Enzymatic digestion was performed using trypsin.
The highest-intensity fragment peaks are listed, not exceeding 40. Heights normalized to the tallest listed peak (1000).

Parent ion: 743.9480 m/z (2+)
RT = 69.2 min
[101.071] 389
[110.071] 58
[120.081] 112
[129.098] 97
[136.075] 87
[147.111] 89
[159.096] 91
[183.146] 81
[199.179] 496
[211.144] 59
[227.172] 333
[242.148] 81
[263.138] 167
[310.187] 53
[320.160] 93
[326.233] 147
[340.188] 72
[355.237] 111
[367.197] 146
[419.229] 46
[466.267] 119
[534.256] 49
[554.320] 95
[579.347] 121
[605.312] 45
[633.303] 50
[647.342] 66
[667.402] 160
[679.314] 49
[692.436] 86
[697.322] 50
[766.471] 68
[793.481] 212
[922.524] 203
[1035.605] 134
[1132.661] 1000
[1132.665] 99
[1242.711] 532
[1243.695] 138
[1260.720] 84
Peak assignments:
1132.661 → y10
1242.711 → y11-H2O
199.179 → a2
101.071 → immonium Q
227.172 → b2
793.481 → y7
922.524 → y8
667.402 → internal PLETLL
367.197 → y3
1243.695 → y11-NH3
1035.605 → y9
579.347 → y5
466.267 → y4
355.237 → b3
554.320 → internal PLETL
320.160 → internal VGY
147.111 → y1
136.075 → immonium Y
692.436 → y6
1260.720 → y11
242.148 → internal IQ
340.188 → internal PLE
211.144 → internal PL
Proposed peptide: IIQPLETLLVGYK 99%
PTMs: none | Elemental formula: C71H119N15O19 | Theoretical neutral mass: 1485.8807 Da | Explained intensity: 78% | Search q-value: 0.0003 | Measured neutral mass: 1485.881 Da